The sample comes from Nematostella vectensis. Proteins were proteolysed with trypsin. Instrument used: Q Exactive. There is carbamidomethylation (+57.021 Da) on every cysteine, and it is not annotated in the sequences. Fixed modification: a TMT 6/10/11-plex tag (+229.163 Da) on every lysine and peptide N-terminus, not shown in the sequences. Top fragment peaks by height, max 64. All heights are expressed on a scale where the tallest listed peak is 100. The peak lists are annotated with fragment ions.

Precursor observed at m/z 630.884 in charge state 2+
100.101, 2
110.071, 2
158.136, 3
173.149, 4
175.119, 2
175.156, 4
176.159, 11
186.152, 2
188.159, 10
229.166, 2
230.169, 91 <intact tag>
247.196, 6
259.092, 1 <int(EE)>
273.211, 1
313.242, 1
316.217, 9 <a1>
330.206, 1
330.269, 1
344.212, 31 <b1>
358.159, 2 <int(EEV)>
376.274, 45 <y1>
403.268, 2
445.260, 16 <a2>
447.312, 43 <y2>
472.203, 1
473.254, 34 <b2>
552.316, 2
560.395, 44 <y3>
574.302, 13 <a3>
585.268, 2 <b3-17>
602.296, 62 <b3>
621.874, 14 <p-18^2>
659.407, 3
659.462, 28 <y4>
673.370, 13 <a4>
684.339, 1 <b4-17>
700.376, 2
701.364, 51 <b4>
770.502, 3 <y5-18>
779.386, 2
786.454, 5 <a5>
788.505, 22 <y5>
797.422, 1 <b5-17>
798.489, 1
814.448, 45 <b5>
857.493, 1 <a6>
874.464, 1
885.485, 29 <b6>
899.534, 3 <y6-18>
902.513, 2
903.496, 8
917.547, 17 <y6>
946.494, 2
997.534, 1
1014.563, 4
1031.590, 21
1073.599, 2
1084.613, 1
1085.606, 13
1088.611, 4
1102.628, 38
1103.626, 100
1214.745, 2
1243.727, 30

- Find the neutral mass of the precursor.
  1259.753 Da, from (m/z − 1.00728) × 2.

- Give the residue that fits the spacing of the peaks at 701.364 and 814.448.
  Gap: 113.084 | Match: leucine or isoleucine (L/I) | Residue mass: 113.084

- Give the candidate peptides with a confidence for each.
  NEEVLAK
Assignment confidence: 99%

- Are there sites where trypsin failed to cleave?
  It has none.

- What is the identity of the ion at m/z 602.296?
  m/z 602.296 is b3: the first 3 residues (NEE), charge 1+.

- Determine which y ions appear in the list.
  y1, y2, y3, y4, y5 and y6.